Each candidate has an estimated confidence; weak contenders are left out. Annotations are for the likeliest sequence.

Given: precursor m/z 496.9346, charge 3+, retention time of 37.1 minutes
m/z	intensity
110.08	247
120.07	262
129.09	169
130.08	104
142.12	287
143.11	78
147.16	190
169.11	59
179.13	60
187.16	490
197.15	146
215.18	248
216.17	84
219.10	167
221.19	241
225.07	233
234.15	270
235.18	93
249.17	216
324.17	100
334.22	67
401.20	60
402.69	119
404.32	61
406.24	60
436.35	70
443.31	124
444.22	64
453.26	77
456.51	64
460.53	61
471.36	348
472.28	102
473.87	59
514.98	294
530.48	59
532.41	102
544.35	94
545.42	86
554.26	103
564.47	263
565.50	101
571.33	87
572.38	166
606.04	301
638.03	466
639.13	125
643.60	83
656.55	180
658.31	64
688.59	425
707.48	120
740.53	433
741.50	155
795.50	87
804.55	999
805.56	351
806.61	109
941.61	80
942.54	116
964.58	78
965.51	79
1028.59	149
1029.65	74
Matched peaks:
y1: 147.16
y2: 234.15
y4: 404.32
y7: 707.48
y8: 804.55
y8(2+): 402.69
y9: 941.61
y9(2+): 471.36
y10: 1028.59
y10(2+): 514.98
y11(2+): 564.47
y12(2+): 638.03
y13(2+): 688.59
b2: 215.18
b2-H2O: 197.15
b4-H2O: 443.31
b5-H2O: 530.48
a2: 187.16
a3: 334.22
imm H: 110.08
imm F: 120.07
y8+i: 805.56
y10+i: 1029.65
ID: ITFVSHPGVM(ox)AVSK 0.99
Chemical formula: C67H109N17O19S | Calculated monoisotopic mass: 1487.7806 Da | Precursor error: +0.9 ppm | Matched intensity: 54% | Bond coverage: 10 of 13 | Precursor neutral mass: 1487.782 Da | Residues the ladder does not order: G8-M10, A11-V12

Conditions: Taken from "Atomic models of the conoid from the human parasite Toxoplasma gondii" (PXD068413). Sample species: Toxoplasma gondii. Digestion enzyme: trypsin. Recorded on Orbitrap Eclipse. The fragment scans are low resolution (about ±0.5 m/z).